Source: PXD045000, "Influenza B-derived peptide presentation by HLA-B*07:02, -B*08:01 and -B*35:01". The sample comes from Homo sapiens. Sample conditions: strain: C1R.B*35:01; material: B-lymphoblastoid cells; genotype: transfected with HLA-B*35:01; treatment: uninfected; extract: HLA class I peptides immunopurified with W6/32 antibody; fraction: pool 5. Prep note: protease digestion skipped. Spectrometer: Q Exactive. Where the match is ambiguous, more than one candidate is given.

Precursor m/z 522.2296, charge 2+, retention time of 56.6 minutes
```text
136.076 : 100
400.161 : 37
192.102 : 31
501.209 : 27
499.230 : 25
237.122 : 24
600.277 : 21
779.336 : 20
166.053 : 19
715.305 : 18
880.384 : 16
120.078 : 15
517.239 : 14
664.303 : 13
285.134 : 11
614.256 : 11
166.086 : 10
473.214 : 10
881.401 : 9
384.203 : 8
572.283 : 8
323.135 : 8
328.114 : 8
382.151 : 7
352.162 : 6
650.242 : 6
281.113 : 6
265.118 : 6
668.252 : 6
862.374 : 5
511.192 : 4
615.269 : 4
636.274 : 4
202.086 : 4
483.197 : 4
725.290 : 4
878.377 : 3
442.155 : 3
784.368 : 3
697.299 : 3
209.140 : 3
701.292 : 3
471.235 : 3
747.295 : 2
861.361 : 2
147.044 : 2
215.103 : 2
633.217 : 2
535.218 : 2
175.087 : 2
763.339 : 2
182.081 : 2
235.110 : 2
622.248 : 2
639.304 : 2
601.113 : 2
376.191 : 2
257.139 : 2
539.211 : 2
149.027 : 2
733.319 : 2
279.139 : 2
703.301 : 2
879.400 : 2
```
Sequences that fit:
- YTDFHVDF, probability 99%
Mods: none; Calculated mass: 1042.4396 Da; Mass error: +4.8 ppm; Backbone bonds with an ion: 6 of 7; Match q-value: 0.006; From protein: Lysine-specific demethylase 2A (KDM2A, Q9Y2K7); Protein positions: 208-215; Taxon: Homo sapiens; Residues the ladder does not order: H5-V6
What each peak is: y1 (166.09), y2 (281.11), y4 (517.24), y5 (664.30), y6 (779.34), y7 (880.38), b2 (265.12), b6 (763.34), y4-H2O (499.23), y7-H2O (862.37), a2 (237.12), internal VD (215.10), internal FH-CO (257.14), internal FH (285.13), internal HVD (352.16), internal FHV (384.20), internal DFH (400.16), internal TDFH (501.21), imm(Y) (136.08)